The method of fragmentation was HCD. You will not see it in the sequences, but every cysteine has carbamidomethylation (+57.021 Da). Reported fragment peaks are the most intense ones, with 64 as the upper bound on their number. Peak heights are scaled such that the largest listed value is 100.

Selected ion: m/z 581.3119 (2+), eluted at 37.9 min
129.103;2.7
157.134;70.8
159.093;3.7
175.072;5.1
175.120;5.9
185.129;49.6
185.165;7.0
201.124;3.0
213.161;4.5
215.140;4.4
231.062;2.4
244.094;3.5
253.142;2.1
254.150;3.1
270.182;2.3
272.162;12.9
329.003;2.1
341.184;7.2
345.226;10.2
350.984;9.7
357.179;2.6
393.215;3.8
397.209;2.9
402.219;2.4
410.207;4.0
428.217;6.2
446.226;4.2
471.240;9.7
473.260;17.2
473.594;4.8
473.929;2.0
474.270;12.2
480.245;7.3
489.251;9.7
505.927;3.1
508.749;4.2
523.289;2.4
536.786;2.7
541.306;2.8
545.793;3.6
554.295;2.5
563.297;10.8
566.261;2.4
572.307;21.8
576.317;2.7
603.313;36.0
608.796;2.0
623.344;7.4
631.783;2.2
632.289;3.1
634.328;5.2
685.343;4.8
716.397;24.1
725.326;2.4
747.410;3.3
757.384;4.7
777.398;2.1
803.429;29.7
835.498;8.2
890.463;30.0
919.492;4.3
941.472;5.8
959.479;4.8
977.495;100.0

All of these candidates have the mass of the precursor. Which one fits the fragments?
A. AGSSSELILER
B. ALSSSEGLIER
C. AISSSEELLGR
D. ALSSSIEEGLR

Option D: ALSSSIEEGLR. In terms of matched b and y ions, the counts are 3 for A, 12 for B, 12 for C and 14 for D.

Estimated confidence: 99%
Explained peaks: 157.134 [a_2]; 175.072 [internal-SS]; 175.120 [y_1]; 185.129 [b_2]; 201.124 [internal-LS]; 254.150 [b_3-H2O]; 272.162 [b_3]; 341.184 [b_4-H2O]; 345.226 [y_3]; 393.215 [y_7-H2O 2+]; 402.219 [y_7 2+]; 428.217 [b_5-H2O]; 446.226 [b_5]; 474.270 [y_4]; 480.245 [y_9-H2O 2+]; 489.251 [y_9 2+]; 536.786 [y_10-H2O 2+]; 541.306 [b_6-H2O]; 545.793 [y_10 2+]; 572.307 [precursor-H2O 2+]; 603.313 [y_5]; 716.397 [y_6]; 803.429 [y_7]; 890.463 [y_8]; 959.479 [y_9-H2O]; 977.495 [y_9]